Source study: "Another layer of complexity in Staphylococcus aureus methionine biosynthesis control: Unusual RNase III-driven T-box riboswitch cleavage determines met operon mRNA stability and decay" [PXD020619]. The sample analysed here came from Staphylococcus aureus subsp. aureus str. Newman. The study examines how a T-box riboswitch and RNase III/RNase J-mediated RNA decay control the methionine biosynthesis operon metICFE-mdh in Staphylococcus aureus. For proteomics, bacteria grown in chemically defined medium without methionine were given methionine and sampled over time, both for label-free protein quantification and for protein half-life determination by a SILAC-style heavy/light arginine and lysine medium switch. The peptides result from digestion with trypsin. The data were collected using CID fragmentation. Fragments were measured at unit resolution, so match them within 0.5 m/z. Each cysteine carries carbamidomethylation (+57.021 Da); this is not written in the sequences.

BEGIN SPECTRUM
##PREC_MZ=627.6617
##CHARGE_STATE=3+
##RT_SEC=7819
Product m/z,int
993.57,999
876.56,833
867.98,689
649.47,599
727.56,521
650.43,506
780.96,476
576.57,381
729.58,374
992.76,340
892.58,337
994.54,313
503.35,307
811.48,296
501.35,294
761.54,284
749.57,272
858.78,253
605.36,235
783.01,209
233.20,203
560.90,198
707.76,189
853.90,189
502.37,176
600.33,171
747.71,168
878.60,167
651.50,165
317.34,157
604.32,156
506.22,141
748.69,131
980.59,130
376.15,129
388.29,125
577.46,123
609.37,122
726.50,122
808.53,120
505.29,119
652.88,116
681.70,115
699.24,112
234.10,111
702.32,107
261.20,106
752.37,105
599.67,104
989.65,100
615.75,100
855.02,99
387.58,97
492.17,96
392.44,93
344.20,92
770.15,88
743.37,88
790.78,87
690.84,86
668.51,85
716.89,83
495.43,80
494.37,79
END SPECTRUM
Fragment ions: 317.34 is y3+ | 388.29 is y4+ | 494.37 is b9-H2O++ | 495.43 is y9++ | 501.35 is y5+ | 503.35 is b9++ | 560.90 is b10++ | 690.84 is b12++ | 729.58 is b7+ | 747.71 is b13++ | 761.54 is y7+ | 783.01 is b14++ | 811.48 is b15++ | 867.98 is b16++ | 876.56 is y8+ | 892.58 is b8+ | 989.65 is y9+
Peptide: AGKTEIEYLDEMIAGIK
Confidence: almost certain
Chemical formula: C83H137N19O28S; Precursor error: +1.7 ppm; Explained intensity: 33%; Bonds covered: 9 of 16; Protein match: Methionine--tRNA ligase (metG, P67578); Protein's organism: Staphylococcus aureus; Measured neutral mass: 1879.963 Da; Residues the ladder does not order: A1-E7, E11-M12